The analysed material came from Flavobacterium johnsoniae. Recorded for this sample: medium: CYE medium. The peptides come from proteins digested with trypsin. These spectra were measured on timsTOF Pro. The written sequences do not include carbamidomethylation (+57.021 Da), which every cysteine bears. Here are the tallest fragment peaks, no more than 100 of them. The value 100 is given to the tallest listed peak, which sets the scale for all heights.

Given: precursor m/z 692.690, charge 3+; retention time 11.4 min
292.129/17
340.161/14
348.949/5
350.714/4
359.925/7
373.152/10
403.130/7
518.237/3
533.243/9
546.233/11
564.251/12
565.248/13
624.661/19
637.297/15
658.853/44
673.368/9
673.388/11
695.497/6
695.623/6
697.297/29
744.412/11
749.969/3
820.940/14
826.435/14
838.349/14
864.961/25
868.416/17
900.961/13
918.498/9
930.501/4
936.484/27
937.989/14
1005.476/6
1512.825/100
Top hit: GFGSSQPVASNKTAAGKAQNR
Posterior probability: 90%
Calculated mass: 2075.0508 Da; Share of listed intensity explained: 51%; Cleavages seen: 6 of 20; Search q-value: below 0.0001; Measured neutral mass: 2075.048 Da; Order not shown by the fragments: G1-F2, G3-S5, P7-V8, A9-A14, G16-R21
Fragment assignments: 673.368 = y6 | 744.412 = y7 | 658.853 = y13++ | 1512.825 = y15 | 820.940 = y16++ | 936.484 = y19++ | 624.661 = y19+++ | 564.251 = b6 | 546.233 = b6-H2O | 292.129 = internal-FGS